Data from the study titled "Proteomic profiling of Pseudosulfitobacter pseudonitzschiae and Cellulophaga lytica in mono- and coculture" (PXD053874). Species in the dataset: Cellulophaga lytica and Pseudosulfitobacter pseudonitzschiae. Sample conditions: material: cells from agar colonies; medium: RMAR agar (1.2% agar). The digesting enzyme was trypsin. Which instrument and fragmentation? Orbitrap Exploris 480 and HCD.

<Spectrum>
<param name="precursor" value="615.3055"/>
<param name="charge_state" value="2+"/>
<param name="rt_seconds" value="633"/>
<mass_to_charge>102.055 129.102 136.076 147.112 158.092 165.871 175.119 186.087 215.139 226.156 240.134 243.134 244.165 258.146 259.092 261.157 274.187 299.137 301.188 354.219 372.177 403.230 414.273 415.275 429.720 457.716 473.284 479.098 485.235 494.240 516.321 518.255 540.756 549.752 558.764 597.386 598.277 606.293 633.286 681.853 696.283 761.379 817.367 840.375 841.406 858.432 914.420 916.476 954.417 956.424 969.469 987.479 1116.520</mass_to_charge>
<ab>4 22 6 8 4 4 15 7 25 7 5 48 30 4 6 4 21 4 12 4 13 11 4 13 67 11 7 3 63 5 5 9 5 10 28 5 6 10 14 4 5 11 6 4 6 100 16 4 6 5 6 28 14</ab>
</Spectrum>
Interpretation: IEEPKDDEVR
Posterior probability: 0.99
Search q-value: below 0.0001 | From protein: L-threonine 3-dehydrogenase (Celly_0408, F0RIB7) | Position in protein: 19-28 | Organism: Cellulophaga lytica | Measured neutral mass: 1228.596 Da
Ions assigned: E immonium 102.055; y1-NH3 158.092; y1 175.119; a2 215.139; internal-PK 226.156; b2 243.134; internal-EE 259.092; y2 274.187; b3 372.177; y3 403.230; y7++ 429.720; y8-H2O++ 485.235; y8++ 494.240; y4 518.255; y9-H2O++ 549.752; y9++ 558.764; prec-H2O++ 606.293; y5 633.286; y6 761.379; y7-NH3 841.406; y7 858.432; b8 956.424; y8-H2O 969.469; y8 987.479; y9 1116.520